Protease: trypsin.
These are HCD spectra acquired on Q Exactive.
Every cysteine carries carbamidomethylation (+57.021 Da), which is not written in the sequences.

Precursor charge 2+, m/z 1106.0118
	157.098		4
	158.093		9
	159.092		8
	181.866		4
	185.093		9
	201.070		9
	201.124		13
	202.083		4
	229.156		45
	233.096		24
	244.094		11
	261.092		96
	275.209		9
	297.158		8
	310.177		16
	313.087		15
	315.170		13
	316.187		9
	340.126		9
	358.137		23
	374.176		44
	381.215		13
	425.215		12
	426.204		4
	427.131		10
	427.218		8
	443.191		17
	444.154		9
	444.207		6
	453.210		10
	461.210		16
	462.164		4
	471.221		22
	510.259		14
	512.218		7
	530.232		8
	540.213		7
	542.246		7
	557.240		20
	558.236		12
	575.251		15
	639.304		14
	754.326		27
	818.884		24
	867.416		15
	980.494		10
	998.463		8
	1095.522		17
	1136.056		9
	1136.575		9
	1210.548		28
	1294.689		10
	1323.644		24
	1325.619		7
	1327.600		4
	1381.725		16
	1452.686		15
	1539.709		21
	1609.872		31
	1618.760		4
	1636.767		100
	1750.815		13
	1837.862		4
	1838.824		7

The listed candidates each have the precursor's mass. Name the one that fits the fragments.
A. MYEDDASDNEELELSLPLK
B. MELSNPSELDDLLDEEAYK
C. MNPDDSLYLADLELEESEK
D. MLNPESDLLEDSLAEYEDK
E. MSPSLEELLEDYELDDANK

Best fit: B

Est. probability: 0.99
Fragment assignments: 1636.767 (y14), 261.092 (b2), 374.176 (b3), 1210.548 (y10), 754.326 (y6), 233.096 (a2), 1323.644 (y11), 818.884 (y14 2+), 1539.709 (y13), 557.240 (b5-H2O), 1095.522 (y9), 443.191 (b4-H2O), 461.210 (b4), 310.177 (y2), 867.416 (y7), 575.251 (b5), 1452.686 (y12), 510.259 (y4), 639.304 (y5), 381.215 (y3), 201.124 (internal LS), 1750.815 (y15), 315.170 (internal LSN), 980.494 (y8), 185.093 (internal PS), 427.218 (internal PSEL), 297.158 (internal LSN-H2O), 542.246 (internal PSELD), 1618.760 (y14-H2O), 157.098 (internal PS-CO), 1837.862 (y16), 202.083 (internal SN)